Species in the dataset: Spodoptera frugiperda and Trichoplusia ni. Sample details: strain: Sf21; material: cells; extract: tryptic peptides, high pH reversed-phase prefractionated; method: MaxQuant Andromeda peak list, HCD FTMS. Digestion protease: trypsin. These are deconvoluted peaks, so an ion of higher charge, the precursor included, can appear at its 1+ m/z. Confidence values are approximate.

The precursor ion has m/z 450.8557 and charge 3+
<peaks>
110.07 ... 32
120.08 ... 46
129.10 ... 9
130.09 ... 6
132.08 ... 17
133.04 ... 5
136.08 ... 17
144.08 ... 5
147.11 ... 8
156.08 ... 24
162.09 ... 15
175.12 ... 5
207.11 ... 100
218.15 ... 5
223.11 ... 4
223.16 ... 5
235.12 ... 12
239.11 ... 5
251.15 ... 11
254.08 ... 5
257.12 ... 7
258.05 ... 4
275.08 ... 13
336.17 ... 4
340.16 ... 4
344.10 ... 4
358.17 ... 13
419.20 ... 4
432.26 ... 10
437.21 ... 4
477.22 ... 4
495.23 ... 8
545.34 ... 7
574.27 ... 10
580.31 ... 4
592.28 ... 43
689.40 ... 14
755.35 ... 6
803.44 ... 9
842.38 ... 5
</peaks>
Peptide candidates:
- SFNC[+57.0215]SYPHTTH - 0.99
Modified residues: carbamidomethylation on C4; Monoisotopic mass: 1349.5459 Da; Precursor error: -0.5 ppm; Backbone bonds with an ion: 7 of 10; Measured neutral mass: 1349.545 Da; Order not shown by the fragments: S1-C4
Annotated peaks:
<peaks>
110.07 ... 32 H immonium
120.08 ... 46 F immonium
129.10 ... 9 unassigned
130.09 ... 6 unassigned
132.08 ... 17 unassigned
133.04 ... 5 C(cam) immonium
136.08 ... 17 Y immonium
144.08 ... 5 unassigned
147.11 ... 8 unassigned
156.08 ... 24 y1
162.09 ... 15 unassigned
175.12 ... 5 unassigned
207.11 ... 100 a2
218.15 ... 5 unassigned
223.11 ... 4 unassigned
223.16 ... 5 unassigned
235.12 ... 12 int(PH)
239.11 ... 5 y2-H2O
251.15 ... 11 unassigned
254.08 ... 5 unassigned
257.12 ... 7 y2
258.05 ... 4 unassigned
275.08 ... 13 int(NC[+57.0215])
336.17 ... 4 int(PHT)
340.16 ... 4 y3-H2O
344.10 ... 4 unassigned
358.17 ... 13 y3
419.20 ... 4 unassigned
432.26 ... 10 unassigned
437.21 ... 4 int(PHTT)
477.22 ... 4 y4-H2O
495.23 ... 8 y4
545.34 ... 7 unassigned
574.27 ... 10 y5-H2O
580.31 ... 4 unassigned
592.28 ... 43 y5
689.40 ... 14 unassigned
755.35 ... 6 y6
803.44 ... 9 unassigned
842.38 ... 5 y7
</peaks>